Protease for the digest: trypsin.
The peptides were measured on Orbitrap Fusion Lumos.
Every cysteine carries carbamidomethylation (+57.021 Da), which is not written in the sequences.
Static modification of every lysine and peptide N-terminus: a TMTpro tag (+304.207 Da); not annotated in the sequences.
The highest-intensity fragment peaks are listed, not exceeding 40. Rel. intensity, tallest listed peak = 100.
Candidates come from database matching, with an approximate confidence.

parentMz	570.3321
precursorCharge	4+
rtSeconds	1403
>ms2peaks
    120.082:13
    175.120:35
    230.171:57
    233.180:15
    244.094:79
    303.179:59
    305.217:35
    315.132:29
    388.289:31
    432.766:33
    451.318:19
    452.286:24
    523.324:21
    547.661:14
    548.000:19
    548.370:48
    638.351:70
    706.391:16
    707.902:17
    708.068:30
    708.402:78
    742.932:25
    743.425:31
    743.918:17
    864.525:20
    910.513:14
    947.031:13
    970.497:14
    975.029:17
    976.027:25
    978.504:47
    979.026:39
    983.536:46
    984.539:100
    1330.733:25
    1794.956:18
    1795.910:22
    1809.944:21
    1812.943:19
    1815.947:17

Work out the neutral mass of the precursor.
2277.299 Da. Working: subtract the proton mass 1.00728 from the m/z, then multiply by 4.

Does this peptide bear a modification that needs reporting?
No modifications to list.

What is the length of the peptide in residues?
A total of 11 residues.

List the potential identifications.
FADTQKDKEQR (prob. 0.99)

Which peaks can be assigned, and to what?
120.082 F immonium
175.120 y1
303.179 y2
305.217 cleaved tag
432.766 y4²⁺
452.286 b1
523.324 b2
547.661 y8³⁺
548.000 y8³⁺ M+1
638.351 b3
707.902 b7²⁺
864.525 y4

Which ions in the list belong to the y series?
y1, y2, y4 and y8.

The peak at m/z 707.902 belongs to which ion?
That peak, m/z 707.902, is b7²⁺: the first 7 residues (FADTQKD), charge 2+.

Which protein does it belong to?
CUGBP Elav-like family member 2 (Celf2, Q9Z0H4), residues 209 to 219.

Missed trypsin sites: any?
Yes; the enzyme missed 2, after K6 and K8.